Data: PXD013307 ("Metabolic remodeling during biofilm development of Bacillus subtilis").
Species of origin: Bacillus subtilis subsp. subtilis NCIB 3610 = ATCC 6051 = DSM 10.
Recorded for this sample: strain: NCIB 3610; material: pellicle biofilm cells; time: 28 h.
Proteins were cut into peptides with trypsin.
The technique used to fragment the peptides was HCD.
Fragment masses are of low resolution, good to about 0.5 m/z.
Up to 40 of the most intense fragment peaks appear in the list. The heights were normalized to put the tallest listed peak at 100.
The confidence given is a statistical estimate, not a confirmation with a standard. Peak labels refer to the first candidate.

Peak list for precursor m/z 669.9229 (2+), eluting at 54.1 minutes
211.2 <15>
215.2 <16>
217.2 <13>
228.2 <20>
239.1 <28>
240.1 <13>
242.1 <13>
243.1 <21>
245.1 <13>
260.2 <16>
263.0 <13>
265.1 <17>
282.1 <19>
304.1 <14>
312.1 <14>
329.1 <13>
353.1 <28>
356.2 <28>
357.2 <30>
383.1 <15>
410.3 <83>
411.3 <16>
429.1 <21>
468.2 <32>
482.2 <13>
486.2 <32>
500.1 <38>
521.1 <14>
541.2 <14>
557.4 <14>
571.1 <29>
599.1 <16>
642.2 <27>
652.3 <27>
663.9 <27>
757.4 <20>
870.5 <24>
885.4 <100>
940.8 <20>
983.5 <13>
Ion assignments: {"y2": 260.2, "y4": 486.2, "y7": 757.4, "y8": 870.5, "y9": 983.5, "b2": 228.2, "b3": 356.2, "y2-H2O": 242.1, "y2-NH3": 243.1, "y4-H2O": 468.2, "b2-NH3": 211.2, "b6-NH3 or y6-H2O": 652.3}
Possible peptides:
1) INQLLSPSLLLK: secure
Mods: none; Elemental formula: C62H111N15O17; Calculated mass: 1337.8282 Da; Precursor error: +2.2 ppm; Share of listed intensity explained: 28%; Bonds covered: 6 of 11; Protein match: DNA processing protein DprA (dprA, P39813); Location: 13-24; Residues the ladder does not order: I1-N2, S6-S8, L11-K12